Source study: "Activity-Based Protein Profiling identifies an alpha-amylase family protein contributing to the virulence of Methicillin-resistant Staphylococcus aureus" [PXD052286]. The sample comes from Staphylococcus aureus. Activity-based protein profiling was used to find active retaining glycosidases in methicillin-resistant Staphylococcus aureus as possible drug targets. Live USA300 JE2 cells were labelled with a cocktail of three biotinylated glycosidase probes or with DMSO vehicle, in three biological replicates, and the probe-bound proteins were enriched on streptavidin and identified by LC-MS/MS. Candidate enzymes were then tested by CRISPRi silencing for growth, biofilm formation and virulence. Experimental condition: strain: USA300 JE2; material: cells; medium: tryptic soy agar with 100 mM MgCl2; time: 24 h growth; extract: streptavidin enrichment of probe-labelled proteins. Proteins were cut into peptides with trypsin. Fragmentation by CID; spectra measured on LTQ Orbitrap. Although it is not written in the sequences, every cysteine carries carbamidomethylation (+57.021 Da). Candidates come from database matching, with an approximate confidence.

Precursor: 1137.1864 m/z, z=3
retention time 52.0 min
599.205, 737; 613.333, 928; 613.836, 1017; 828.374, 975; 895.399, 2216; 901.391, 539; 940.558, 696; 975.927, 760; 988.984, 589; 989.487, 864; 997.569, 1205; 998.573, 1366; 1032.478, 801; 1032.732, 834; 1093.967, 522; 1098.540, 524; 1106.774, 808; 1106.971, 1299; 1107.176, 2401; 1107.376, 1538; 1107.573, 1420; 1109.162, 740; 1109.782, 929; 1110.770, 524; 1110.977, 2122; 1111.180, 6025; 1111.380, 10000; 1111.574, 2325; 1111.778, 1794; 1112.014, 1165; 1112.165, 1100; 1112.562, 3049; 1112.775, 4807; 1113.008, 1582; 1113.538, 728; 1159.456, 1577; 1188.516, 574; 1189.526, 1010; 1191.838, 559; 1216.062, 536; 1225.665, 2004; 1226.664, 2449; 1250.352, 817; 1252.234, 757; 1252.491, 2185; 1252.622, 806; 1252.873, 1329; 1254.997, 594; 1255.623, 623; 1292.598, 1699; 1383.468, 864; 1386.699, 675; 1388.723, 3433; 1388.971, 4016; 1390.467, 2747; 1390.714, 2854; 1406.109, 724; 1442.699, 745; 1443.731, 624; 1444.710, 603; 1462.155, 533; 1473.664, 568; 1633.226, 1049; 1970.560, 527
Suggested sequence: VNVDDEGVCTVDMTLTSMGCPMGPQIIDQVK (tentative)
Ions assigned:
| m/z | ion |
|---|---|
| 613.333 | y11 2+ |
| 613.836 | y11 2+ iso1 |
| 828.374 | b8 |
| 940.558 | y8 |
| 997.569 | y9 |
| 998.573 | y9 iso1 |
| 1111.574 | y10-NH3 |
| 1188.516 | b11 |
| 1225.665 | y11 |
| 1226.664 | y11 iso1 |
| 1442.699 | y13 |